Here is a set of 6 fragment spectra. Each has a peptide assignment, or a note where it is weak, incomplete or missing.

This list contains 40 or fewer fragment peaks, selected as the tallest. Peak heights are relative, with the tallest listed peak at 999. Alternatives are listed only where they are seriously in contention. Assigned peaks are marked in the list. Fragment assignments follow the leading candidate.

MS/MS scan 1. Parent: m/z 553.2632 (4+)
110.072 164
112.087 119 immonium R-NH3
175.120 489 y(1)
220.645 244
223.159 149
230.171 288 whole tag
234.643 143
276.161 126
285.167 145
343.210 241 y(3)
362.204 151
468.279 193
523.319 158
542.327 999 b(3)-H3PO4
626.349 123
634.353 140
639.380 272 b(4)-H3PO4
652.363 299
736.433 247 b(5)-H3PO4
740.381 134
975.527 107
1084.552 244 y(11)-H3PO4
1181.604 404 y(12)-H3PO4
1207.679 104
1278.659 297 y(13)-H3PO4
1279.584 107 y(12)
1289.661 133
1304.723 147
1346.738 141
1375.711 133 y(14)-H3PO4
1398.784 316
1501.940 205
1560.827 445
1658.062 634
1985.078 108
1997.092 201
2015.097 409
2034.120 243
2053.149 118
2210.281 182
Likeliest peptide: (tmt)-RSS(ph)PPPPPSGSSSRT(ph)PAR
Estimated confidence: very low
Alternatives: (tmt)-RSS(ph)PPPPPSGSSS(ph)RTPAR (very low); (tmt)-RSS(ph)PPPPPSGSS(ph)SRTPAR (very low); (tmt)-RSS(ph)PPPPPSGS(ph)SSRTPAR (very low)
Neutral mass: 2209.024 Da

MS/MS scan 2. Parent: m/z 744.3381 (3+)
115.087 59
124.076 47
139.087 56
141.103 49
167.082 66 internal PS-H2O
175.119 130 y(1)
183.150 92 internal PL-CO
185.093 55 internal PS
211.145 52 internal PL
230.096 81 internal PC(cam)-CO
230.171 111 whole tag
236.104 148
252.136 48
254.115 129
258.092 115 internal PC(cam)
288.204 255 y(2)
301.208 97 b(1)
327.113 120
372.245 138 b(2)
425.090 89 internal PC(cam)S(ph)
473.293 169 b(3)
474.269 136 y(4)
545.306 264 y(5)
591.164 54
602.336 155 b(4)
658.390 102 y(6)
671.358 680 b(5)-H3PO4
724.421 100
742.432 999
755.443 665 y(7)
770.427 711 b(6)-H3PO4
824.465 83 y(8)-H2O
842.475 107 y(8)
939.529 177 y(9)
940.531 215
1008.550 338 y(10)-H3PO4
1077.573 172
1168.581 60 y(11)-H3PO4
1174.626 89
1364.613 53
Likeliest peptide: (tmt)-AATES(ph)VPC(cam)S(ph)PSPLAGEIR
Estimated confidence: very high
Precursor error: -0.9 ppm; Backbone bonds with an ion: 12 of 17; Neutral mass: 2229.992 Da

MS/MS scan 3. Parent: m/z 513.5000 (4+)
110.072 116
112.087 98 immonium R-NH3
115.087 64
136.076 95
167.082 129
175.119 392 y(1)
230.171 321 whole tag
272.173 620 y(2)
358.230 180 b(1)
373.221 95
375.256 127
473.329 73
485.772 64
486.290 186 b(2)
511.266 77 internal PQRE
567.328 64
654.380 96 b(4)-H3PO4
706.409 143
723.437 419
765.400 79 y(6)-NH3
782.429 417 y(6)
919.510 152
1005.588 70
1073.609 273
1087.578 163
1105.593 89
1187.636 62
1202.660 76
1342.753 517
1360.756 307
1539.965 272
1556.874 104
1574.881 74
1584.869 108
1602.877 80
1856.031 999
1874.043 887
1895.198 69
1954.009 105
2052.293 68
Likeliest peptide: (tmt)-QQVS(ph)PPRS(ph)PQREPR
Estimated confidence: high
Precursor error: -0.2 ppm; Backbone bonds with an ion: 5 of 13; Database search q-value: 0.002; Neutral mass: 2049.971 Da

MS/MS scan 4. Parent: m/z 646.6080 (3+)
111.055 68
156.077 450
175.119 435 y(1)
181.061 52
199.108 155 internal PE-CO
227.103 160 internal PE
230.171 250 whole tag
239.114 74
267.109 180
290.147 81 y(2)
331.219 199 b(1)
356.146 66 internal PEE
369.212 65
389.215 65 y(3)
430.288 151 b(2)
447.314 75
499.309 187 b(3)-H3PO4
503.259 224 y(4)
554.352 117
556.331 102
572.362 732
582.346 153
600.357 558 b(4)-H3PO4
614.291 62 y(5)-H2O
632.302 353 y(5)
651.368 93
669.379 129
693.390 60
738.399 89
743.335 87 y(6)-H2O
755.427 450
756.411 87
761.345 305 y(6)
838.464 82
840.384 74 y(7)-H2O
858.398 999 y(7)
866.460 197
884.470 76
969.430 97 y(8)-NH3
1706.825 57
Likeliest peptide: (tmt)-TVS(ph)TSS(ph)QPEENVDR
Estimated confidence: low
Alternatives: (tmt)-TVS(ph)TS(ph)SQPEENVDR (very low); (tmt)-TVST(ph)SS(ph)QPEENVDR (very low); (tmt)-TVSTS(ph)S(ph)QPEENVDR (very low)
Neutral mass: 1936.802 Da

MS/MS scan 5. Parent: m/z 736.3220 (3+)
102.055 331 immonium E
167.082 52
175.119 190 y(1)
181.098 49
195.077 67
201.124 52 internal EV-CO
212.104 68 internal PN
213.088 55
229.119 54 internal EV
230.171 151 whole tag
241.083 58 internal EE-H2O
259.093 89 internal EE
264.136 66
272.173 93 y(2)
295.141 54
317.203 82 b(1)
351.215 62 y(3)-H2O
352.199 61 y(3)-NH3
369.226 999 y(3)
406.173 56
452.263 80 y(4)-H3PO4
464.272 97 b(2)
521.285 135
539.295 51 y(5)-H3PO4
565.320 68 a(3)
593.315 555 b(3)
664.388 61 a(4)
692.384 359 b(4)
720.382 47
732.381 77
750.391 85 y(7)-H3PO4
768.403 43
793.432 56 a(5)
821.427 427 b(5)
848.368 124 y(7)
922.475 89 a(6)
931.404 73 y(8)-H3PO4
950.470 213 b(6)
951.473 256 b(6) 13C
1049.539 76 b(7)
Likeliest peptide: (tmt)-SFEVEEVET(ph)PNST(ph)PPR
Estimated confidence: high
Precursor error: +0.3 ppm; Backbone bonds with an ion: 11 of 15; Neutral mass: 2205.944 Da

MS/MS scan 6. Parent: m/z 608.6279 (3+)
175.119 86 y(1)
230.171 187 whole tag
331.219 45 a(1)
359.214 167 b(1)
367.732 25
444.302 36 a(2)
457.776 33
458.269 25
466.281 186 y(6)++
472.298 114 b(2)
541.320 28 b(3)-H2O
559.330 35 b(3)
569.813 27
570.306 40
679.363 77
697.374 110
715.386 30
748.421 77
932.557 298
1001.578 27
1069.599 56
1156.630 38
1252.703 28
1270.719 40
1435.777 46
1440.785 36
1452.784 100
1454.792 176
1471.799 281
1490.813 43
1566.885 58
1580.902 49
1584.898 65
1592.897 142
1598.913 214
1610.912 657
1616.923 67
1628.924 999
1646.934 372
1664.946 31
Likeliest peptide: (tmt)-EISS(ph)S(ph)PTSK(tmt)NR
Estimated confidence: very low
Alternatives: (tmt)-EISSS(ph)PTS(ph)K(tmt)NR (very low); (tmt)-EISS(ph)SPTS(ph)K(tmt)NR (very low); (tmt)-EISSS(ph)PT(ph)SK(tmt)NR (very low)
Neutral mass: 1822.862 Da

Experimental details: organism=Homo sapiens. Proteolytic enzyme: trypsin. The experiment used Q Exactive HF-X as its mass spectrometer. Fragment peaks have been charge-reduced to 1+ wherever their charge could be determined.